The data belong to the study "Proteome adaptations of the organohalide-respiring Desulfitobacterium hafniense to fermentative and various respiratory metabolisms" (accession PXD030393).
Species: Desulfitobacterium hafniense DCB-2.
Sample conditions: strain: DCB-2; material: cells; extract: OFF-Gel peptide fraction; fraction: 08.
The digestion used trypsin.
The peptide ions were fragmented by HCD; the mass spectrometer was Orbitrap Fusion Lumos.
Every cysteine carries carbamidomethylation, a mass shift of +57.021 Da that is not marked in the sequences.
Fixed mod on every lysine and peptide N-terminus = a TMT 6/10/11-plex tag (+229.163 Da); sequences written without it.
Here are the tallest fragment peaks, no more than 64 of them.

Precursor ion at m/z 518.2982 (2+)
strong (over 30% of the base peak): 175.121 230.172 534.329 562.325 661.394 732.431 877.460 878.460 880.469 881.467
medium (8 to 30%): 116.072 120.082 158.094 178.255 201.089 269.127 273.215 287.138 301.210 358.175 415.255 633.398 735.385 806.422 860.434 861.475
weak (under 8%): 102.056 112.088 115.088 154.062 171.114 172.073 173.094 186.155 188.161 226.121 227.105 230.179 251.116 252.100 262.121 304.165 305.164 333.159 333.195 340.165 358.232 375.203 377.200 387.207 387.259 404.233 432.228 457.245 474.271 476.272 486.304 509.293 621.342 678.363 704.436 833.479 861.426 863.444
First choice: AGGFVAER
Confidence in the match: very strong, 99%
Formula: C43[13C]4H75N12[15N]O13; Monoisotopic mass: 1034.5712 Da; Error: +10.3 ppm; From protein: CoA-binding domain protein (Dhaf_3087, B8G049); Protein positions: 277-284; Residues whose order the peaks leave open: none
Annotated peaks: b4 at 562.325, y1 at 175.121, b5 at 661.394, b6 at 732.431, whole tag at 230.172, a4 at 534.329, y7 at 735.385, b3 at 415.255, a5 at 633.398, y1-17 at 158.094, b7 at 861.475, Imm-F at 120.082, y3-17 at 358.175, a1 at 273.215, b1 at 301.210, y2-17 at 287.138, int(AE) at 201.089, a7 at 833.479, int(GGF) at 262.121, int(AE-28) at 173.094, Imm-R-17 at 112.088, a6 at 704.436, y3 at 375.203, y6 at 678.363, b2 at 358.232, Imm-E at 102.056, y4 at 474.271, y2 at 304.165, int(VA) at 171.114, p-18^2 at 509.293, y5 at 621.342, y4-17 at 457.245, a3 at 387.259